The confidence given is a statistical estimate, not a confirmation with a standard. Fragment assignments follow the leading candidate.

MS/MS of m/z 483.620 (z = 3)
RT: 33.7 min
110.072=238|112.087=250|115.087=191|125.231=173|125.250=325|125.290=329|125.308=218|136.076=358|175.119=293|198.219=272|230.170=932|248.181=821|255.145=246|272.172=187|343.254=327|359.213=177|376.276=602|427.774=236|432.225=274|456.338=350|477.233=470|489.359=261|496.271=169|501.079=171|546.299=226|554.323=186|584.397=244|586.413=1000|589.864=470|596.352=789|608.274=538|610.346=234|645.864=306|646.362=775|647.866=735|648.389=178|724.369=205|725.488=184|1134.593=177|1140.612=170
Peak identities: 376.276 -> y1, 489.359 -> y2, 586.413 -> y3, 477.233 -> b2, 608.274 -> b3, 432.225 -> b5^2, 725.488 -> y4-NH3, 112.087 -> imm(R-NH3), 230.170 -> intact tag
Potential peptides:
- (tmt)-SC(cam)MVRPLK(tmt): 0.99
Modified residues: a TMT 6/10/11-plex tag on the N-terminus, carbamidomethylation on C2 and a TMT 6/10/11-plex tag on K8 | Matched intensity: 32% | Bonds covered: 5 of 7 | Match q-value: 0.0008 | Species: Gadus morhua | Measured neutral mass: 1447.838 Da

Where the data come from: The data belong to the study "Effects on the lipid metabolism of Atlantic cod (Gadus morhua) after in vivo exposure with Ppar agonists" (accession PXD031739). The specimen is from Gadus morhua. Sample conditions: material: liver. Enzyme: trypsin. Instrument used: Q Exactive. Fragmentation used: HCD.